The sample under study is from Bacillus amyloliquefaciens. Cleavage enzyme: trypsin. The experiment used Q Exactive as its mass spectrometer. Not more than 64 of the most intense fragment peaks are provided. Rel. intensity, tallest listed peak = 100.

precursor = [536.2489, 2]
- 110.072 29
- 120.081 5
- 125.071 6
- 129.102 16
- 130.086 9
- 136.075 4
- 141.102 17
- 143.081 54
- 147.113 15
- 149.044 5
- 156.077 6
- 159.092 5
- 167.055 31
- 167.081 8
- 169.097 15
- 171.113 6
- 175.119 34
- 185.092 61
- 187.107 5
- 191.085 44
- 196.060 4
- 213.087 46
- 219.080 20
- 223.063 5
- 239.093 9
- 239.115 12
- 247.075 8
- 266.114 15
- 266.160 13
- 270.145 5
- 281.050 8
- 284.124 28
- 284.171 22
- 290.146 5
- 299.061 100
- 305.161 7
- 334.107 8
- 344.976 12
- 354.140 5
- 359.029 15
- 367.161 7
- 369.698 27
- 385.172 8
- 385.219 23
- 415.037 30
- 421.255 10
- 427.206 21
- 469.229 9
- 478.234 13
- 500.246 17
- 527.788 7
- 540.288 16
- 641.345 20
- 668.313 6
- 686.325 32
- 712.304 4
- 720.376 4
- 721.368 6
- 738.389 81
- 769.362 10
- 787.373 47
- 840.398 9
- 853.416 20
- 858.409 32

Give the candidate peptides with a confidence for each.
1. SMDPTLHDR, probability 99%

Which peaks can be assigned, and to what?
y6 738.39 | a2 191.09 | y1 175.12 | imm H 110.07 | y6 2+ 369.70 | y3 427.21 | y7 853.42 | b2 219.08 | y4 540.29 | b3 334.11 | y6-NH3 721.37 | y2 290.15 | y6-H2O 720.38
Probable co-eluting peptide: DPATWDTHK, charge 2, m/z 535.75; its peaks: y1 147.11 | b2 213.09 | b3 284.12 | y2 284.17 | b4 385.17 | y3 385.22 | y4 500.25 | y5 686.33 | y6 787.37 | y7 858.41